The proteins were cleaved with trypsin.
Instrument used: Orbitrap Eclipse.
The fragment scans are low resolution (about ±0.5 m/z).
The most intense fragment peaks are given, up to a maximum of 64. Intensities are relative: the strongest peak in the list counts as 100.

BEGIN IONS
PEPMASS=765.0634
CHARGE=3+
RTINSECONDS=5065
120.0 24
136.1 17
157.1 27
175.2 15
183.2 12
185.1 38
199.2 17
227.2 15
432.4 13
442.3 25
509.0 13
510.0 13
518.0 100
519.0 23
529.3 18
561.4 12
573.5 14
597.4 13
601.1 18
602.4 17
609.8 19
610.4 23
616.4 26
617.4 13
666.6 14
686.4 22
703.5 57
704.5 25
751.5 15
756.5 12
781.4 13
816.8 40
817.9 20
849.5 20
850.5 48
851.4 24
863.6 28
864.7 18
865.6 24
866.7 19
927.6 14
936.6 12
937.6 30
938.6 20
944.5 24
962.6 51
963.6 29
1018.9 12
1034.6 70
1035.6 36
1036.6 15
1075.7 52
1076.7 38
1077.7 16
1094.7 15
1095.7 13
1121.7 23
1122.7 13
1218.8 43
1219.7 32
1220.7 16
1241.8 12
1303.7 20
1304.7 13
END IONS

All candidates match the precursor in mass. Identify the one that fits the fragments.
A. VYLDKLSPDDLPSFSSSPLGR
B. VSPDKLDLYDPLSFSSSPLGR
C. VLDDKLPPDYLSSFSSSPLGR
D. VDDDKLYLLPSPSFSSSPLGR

Which one? D, VDDDKLYLLPSPSFSSSPLGR.

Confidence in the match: confident, 99%
Ions assigned:
518.0,y10++
1034.6,y10
703.5,y7
1075.7,b9
962.6,b8
850.5,y8
1218.8,y12
1076.7,b9 M+1
1035.6,y10 M+1
1219.7,y12 M+1
937.6,y9
963.6,b8 M+1
616.4,y6
704.5,y7 M+1
442.3,y4
944.5,b8-H2O
851.4,y8 M+1
1121.7,y11
686.4,b6
938.6,y9 M+1
849.5,b7
529.3,y5
136.1,imm Y
175.2,y1
573.5,b5
666.6,y13++
617.4,y6 M+1
509.0,y10-H2O++
1122.7,y11 M+1
561.4,y11++
1241.8,b11-H2O